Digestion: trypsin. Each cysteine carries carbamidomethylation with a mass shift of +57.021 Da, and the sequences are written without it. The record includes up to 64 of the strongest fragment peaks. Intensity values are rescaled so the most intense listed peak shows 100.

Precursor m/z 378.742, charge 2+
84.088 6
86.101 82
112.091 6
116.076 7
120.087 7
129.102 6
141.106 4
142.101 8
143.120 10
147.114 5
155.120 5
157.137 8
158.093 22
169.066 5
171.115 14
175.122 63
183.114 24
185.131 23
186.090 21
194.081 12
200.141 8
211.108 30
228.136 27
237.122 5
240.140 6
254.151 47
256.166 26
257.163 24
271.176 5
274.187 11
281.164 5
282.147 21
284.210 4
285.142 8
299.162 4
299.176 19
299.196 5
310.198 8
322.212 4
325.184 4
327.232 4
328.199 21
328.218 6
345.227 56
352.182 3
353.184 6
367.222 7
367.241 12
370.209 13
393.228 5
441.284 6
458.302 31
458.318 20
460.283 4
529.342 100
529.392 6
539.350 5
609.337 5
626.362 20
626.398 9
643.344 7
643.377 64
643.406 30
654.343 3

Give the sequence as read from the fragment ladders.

With a charge of 2+, the precursor at m/z 378.742 amounts to 755.469 Da as a neutral molecule.

y series | from C-terminus | start H2O + H+ (19.018):
y1 175.122: +156.104 = R
y2 274.187: +99.065 = V
y3 345.227: +71.040 = A
y4 458.302: +113.075 = L/I
y5 529.342: +71.040 = A
y6 643.377: +114.035 = N
Subtract the last y ion from the whole peptide (MH+): 113.10 = L/I

b-ion ladder, read starting at the N-terminus, from a single proton (1.007):
b2 228.136: +227.129 = possibly A + R, or L/I + N, or Q + V (order not shown)
b3 299.176: +71.040 = A

Record: peptide LNALAVR, matched; mass 755.465 Da, calculated. The mass differences alone cannot distinguish L from I.

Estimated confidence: confident
Assigned peaks: 143.12 -> int AV-CO | 157.14 -> int AL-CO | 158.09 -> y1-NH3 | 171.12 -> int AV | 175.12 -> y1 | 185.13 -> int AL | 186.09 -> int NA | 200.14 -> a2 | 211.11 -> b2-NH3 | 228.14 -> b2 | 256.17 -> int ALA | 257.16 -> y2-NH3 | 271.18 -> a3 | 274.19 -> y2 | 281.16 -> b3-H2O | 282.15 -> b3-NH3 | 299.18 -> b3 | 328.20 -> y3-NH3 | 345.23 -> y3 | 370.21 -> int NALA | 441.28 -> y4-NH3 | 458.30 -> y4 | 529.34 -> y5 | 626.36 -> y6-NH3 | 643.38 -> y6